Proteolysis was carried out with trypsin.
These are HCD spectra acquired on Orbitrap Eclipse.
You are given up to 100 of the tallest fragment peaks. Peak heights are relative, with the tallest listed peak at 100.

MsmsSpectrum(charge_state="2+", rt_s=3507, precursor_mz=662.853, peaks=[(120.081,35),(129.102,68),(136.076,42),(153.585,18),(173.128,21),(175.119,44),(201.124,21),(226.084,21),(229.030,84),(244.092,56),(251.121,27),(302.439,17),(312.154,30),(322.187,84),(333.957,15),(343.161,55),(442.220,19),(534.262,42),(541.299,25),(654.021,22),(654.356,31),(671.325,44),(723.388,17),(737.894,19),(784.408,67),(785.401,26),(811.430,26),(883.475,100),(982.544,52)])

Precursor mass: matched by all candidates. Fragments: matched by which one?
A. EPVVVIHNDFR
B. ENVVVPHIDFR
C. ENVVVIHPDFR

C

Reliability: secure
Peak assignments:
883.475: y(7)+
322.187: y(2)+
784.408: y(6)+
244.092: b(2)+
343.161: b(3)+
982.544: y(8)+
175.119: y(1)+
671.325: y(5)+
534.262: y(4)+
120.081: F immonium
541.299: b(5)+
226.084: b(2)-H2O+